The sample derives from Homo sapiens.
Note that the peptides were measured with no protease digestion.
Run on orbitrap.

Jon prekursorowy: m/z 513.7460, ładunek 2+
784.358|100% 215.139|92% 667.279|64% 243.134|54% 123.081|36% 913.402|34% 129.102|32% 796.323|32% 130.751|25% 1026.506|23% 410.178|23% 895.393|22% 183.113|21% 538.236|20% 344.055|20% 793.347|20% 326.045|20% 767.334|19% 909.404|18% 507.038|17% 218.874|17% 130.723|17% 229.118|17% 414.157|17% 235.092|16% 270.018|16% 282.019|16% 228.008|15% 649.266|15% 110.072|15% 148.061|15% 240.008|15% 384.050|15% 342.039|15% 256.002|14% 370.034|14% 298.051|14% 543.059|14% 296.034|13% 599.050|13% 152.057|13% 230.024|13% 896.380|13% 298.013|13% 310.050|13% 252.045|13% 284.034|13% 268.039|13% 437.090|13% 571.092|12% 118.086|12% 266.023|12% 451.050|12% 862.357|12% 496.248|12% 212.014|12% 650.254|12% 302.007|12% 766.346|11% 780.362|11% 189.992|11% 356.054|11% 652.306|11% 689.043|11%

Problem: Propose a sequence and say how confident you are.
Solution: IESGHQQEV
Assignment confidence: 0.99

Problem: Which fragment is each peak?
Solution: 118.086 [y1+], 784.358 [y7+], 913.402 [y8+], 243.134 [b2+], 652.306 [b6+], 780.362 [b7+], 909.404 [b8+], 229.118 [y2-H2O+], 766.346 [y7-H2O+], 767.334 [y7-NH3+], 895.393 [y8-H2O+], 896.380 [y8-NH3+], 215.139 [a2+], 410.178 [internal-SGHQ], 110.072 [imm H]